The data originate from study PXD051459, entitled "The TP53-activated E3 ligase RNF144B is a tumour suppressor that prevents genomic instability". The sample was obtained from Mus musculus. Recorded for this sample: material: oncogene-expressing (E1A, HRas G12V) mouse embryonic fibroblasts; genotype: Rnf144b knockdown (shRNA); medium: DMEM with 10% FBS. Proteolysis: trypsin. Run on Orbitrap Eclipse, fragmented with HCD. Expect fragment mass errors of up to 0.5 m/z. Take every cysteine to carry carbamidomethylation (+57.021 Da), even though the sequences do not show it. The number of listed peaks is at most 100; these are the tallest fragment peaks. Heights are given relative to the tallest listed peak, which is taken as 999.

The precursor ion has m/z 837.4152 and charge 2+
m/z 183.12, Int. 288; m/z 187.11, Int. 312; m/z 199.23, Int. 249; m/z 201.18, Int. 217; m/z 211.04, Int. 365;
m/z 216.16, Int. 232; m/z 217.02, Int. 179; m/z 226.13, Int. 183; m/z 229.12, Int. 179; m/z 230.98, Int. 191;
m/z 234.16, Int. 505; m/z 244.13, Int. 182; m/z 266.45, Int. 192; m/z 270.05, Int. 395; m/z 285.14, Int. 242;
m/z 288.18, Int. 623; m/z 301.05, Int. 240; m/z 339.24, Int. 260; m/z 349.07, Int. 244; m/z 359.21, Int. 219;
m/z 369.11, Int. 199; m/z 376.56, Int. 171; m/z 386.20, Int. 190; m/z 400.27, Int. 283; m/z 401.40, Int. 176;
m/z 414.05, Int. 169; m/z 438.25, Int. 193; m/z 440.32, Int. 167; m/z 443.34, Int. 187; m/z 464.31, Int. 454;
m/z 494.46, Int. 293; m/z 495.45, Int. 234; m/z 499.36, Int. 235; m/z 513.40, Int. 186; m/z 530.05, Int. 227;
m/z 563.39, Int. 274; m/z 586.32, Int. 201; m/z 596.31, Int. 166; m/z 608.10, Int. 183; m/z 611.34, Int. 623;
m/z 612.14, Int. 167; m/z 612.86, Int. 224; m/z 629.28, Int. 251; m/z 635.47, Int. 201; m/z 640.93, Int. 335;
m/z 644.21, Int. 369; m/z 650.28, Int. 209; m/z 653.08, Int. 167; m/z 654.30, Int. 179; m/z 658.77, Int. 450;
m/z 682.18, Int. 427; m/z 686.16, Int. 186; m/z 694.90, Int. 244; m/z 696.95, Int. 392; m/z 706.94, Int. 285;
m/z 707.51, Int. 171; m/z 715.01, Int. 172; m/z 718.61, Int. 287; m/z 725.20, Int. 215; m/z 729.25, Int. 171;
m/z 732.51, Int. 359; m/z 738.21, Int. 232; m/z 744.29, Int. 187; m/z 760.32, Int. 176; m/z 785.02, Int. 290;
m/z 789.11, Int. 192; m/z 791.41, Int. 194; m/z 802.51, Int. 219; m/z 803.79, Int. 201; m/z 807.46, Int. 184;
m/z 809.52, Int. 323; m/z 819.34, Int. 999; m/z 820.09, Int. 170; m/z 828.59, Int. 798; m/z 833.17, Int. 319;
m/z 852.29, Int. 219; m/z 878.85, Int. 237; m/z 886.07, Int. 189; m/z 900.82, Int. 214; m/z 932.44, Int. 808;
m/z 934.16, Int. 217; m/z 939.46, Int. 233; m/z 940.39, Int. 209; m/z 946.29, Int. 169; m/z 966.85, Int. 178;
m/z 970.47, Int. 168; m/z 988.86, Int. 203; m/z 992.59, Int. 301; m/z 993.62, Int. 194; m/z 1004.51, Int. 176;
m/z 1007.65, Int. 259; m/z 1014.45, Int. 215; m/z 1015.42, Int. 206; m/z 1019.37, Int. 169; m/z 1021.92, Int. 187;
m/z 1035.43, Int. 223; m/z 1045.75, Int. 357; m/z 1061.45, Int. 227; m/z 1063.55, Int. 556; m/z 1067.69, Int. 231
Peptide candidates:
1. ADTVNQILHAFDDSK	high, 90%
Calculated mass: 1672.8057 Da; Mass error: +6.1 ppm; Matched intensity: 29%; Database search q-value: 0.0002
Interpreted peaks: {"b(2)": 187.11, "y(2)-H2O": 216.16, "y(2)": 234.16, "b(3)": 288.18, "y(3)": 349.07, "a(4)": 359.21, "y(4)": 464.31, "y(5)": 611.34, "b(6)": 629.28, "y(11)²⁺": 644.21, "y(7)": 819.34, "parent-H2O²⁺": 828.59, "y(8)": 932.44, "b(9)": 992.59, "b(9) iso1": 993.62, "y(9)": 1045.75, "b(10)": 1063.55}